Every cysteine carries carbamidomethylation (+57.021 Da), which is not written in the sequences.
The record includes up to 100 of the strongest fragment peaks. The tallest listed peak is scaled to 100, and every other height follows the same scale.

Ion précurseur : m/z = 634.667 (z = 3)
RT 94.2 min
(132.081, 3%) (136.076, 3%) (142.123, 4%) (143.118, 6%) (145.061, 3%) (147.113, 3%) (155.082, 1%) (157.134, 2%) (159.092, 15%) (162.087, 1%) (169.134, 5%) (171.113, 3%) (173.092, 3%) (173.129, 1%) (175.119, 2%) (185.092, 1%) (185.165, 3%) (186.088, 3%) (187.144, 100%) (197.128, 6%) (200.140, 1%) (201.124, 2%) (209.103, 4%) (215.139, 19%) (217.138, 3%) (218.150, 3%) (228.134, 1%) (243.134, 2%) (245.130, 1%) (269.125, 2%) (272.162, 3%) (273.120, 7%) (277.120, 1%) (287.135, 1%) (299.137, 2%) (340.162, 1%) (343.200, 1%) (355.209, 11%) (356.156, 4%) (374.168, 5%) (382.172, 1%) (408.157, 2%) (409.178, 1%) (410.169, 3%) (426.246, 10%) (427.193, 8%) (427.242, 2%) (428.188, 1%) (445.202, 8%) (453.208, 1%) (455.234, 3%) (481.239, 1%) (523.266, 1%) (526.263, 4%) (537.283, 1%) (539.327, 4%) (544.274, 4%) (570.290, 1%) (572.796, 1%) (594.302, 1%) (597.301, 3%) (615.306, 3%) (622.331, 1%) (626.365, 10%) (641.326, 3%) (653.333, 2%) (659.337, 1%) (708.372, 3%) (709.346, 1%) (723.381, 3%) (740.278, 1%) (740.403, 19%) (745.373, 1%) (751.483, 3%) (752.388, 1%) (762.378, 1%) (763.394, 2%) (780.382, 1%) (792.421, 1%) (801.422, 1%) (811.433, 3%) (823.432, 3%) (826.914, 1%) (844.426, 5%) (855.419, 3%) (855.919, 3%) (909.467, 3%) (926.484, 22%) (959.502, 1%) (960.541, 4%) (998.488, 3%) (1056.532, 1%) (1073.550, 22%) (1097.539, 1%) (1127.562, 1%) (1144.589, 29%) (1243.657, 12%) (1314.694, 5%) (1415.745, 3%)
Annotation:
y1	147.11
y2	218.15
y3	355.21
y4	426.25
y5	539.33
y6	626.37
y7	740.40
y8	926.48
y9	1073.55
y9 2+	537.28
y10	1144.59
y10 2+	572.80
y11	1243.66
y11 2+	622.33
y12	1314.69
y13	1415.75
y13 2+	708.37
y16 2+	844.43
b2	215.14
b7	659.34
y2-H2O	200.14
y2-NH3	201.12
y7-NH3	723.38
y8-NH3	909.47
y8-NH3 2+	455.23
y9-NH3	1056.53
y10-NH3	1127.56
y14-H2O 2+	763.39
b2-H2O	197.13
b6-H2O	570.29
b7-H2O	641.33
b9-H2O	811.43
a2	187.14
internal AV-CO	143.12
internal SG	145.06
internal TA-H2O	155.08
internal AV	171.11
internal TA	173.09
internal GQ	186.09
internal AH	209.10
internal GQT-H2O	269.13
internal TAV	272.16
internal SGQ	273.12
internal GQT	287.14
internal TAVA	343.20
internal SGQT	374.17
W immonium	159.09
Match: TLSGQTAVAFWNSLAHAK
How sure: 0.99
Modifications: none
Share of listed intensity explained: 76%
Backbone bonds with an ion: 14 of 17
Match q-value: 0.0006
Protein: Methionine synthase (metH, A0ABX6EIT0)
Measured neutral mass: 1900.979 Da

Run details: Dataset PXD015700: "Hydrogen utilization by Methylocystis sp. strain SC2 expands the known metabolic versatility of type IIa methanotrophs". The sample analysed here came from Methylocystis hydrogenophila. Sample conditions: strain: SC2; material: cells. Protein cleavage by trypsin. MS instrument: Q Exactive.